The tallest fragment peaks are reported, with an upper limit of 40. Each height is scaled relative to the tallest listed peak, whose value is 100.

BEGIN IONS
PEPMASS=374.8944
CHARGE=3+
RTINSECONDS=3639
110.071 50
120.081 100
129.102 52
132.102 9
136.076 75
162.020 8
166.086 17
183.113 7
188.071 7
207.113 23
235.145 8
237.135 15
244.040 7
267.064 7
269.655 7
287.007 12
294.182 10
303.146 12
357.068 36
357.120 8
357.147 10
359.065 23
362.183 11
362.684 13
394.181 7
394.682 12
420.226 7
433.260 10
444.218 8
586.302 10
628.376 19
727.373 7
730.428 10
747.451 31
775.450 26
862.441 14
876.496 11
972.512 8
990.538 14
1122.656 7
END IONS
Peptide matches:
  KTKLNPFKF: 0.90
Mods: none
Elemental formula: C55H87N13O12
Calculated mass: 1121.6597 Da
Explained intensity: 20%
Bond coverage: 3 of 8
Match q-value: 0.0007
Assignments: 120.08 F immonium, 166.09 y1, 876.50 y7-NH3, 294.18 y2, 269.66 y4^2

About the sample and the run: Species of origin: Homo sapiens. Sample conditions: material: primary tumor tissue (colon); clinical group: colorectal adenocarcinoma; extract: HLA class I peptides (W6/32 immunoprecipitation). Measurement was carried out with no protease digestion. Data acquired on Orbitrap Ascend.